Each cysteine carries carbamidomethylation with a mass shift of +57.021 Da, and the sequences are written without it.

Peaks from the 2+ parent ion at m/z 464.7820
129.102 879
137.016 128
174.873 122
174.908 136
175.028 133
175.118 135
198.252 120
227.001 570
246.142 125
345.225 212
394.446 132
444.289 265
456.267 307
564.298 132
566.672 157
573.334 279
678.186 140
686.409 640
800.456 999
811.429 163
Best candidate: KNLEVGIR (secure, 99%)
Mods: none
Molecular formula: C40H73N13O12
Theoretical neutral mass: 927.5502 Da
Mass error: -0.8 ppm
Explained intensity: 49%
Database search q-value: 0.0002
Measured neutral mass: 927.549 Da
Order taken from the database: G6-I7
Interpreted peaks:
y1	175.118
y3	345.225
y4	444.289
y5	573.334
y6	686.409
y7	800.456
prec-NH3++	456.267

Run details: The sample originates from Homo sapiens. Sample details: treatment: bait: KAT6A-TIF2 fusion. Protease: trypsin. MS instrument: Orbitrap Exploris 480 | fragmentation: HCD.